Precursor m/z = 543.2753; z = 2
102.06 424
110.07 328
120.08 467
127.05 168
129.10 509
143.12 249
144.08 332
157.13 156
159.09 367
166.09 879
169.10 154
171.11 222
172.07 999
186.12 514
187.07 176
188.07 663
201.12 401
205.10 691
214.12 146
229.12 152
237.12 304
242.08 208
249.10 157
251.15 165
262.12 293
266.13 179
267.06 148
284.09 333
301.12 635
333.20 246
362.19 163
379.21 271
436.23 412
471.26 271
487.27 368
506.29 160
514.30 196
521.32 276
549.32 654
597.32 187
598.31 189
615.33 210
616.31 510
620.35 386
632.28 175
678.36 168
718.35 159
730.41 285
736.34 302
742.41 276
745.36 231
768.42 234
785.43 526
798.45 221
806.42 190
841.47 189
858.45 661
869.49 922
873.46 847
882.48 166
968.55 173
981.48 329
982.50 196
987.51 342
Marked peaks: 166.09 = y1+, 237.12 = y2+, 487.27 = y4+, 615.33 = y5+, 785.43 = y7+, 172.07 = b2+, 301.12 = b3+, 736.34 = b7+, 284.09 = b3-NH3+, 144.08 = a2+, 379.21 = int. IQH, 436.23 = int. GIQH, 102.06 = imm E, 110.07 = imm H, 120.08 = imm F
Sequence: NGEGIQHIAF [near certain, 99%]
Modified residues: none | Chemical formula: C48H72N14O15 | Calculated monoisotopic mass: 1084.5302 Da | Share of listed intensity explained: 32% | Cleavages seen: 7 of 9 | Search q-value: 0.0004 | Neutral mass: 1084.536 Da | Specificity: one end was not made by the enzyme

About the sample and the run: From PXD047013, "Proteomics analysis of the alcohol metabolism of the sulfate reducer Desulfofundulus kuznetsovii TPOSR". The sample was prepared from Desulfofundulus sp. TPOSR. Sample details: strain: TPOSR (DSM 110707); genome: GCF_011393055.1; material: cells; time: mid-exponential phase. Proteolysis was carried out with trypsin. Spectra were acquired by HCD fragmentation; the instrument was Orbitrap Exploris 480.